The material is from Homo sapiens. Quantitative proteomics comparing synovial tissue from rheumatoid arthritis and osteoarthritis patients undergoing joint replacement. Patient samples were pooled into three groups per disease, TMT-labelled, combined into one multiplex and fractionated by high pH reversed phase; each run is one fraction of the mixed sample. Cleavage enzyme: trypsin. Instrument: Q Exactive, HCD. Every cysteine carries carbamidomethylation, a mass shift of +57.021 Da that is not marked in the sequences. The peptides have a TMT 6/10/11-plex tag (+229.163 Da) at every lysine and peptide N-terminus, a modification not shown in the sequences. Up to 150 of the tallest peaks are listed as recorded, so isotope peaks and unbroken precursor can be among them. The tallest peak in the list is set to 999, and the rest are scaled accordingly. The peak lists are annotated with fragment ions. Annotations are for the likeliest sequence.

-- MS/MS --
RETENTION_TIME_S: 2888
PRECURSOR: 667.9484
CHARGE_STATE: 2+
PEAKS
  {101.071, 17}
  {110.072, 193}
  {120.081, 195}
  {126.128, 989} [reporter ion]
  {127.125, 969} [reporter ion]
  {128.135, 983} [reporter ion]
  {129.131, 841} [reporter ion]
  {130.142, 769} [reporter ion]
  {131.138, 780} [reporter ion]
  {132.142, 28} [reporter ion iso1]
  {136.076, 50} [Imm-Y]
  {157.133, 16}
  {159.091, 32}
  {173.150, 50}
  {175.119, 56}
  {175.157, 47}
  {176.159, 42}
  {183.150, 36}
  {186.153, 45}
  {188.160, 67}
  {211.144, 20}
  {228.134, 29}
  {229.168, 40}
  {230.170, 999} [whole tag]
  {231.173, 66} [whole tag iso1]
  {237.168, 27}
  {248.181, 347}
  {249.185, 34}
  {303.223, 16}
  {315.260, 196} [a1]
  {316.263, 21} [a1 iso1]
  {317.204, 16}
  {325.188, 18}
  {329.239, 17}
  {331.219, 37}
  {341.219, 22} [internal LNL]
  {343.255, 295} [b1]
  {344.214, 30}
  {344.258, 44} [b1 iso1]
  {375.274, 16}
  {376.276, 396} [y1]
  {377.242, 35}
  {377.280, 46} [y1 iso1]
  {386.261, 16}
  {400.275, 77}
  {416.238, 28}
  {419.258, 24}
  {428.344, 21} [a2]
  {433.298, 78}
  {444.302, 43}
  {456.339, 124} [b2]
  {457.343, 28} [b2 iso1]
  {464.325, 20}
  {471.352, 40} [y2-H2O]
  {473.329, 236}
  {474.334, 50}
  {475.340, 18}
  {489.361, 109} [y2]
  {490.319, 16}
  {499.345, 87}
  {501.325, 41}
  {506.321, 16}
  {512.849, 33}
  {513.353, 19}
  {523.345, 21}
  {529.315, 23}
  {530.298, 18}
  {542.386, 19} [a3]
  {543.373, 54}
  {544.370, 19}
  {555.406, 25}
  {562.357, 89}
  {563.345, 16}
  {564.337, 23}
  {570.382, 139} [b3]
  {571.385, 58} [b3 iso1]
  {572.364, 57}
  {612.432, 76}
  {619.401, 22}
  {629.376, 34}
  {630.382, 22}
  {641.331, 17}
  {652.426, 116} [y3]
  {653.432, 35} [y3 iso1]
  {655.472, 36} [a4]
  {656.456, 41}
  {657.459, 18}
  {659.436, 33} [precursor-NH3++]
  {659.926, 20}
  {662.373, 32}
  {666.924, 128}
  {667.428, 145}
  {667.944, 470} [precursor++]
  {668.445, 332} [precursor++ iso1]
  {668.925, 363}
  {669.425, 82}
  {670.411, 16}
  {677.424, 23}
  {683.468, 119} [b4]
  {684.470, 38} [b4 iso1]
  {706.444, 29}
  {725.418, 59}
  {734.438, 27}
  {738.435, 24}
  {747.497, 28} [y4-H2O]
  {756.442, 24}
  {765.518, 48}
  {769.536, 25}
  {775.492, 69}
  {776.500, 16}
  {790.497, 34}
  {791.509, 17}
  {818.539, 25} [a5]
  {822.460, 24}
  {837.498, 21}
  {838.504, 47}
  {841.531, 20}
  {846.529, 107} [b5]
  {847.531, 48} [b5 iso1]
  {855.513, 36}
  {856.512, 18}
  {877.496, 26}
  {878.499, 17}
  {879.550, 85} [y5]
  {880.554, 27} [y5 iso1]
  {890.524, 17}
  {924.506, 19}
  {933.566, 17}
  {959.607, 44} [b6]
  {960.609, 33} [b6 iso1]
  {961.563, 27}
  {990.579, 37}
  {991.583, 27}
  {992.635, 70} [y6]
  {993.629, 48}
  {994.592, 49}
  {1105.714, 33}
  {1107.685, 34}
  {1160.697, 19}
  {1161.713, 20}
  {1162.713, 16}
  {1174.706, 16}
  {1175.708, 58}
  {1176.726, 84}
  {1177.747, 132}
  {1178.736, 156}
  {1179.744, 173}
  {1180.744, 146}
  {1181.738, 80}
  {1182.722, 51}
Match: LLNLYIK
Match probability: 99%
PTMs: only the fixed ones | Elemental formula: C59[13C]8H113N11[15N]2O14 | Mass error: +6.2 ppm | Intensity explained: 64% | Bond coverage: 6 of 6 | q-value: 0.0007 | Residues whose order the peaks leave open: none
Looks chimeric with: LGVLYWK (2+), giving 400.275 (b2), 499.345 (b3), 562.357 (y2), 612.432 (b4), 725.418 (y3), 775.492 (b5), 838.504 (y4), 994.592 (y6)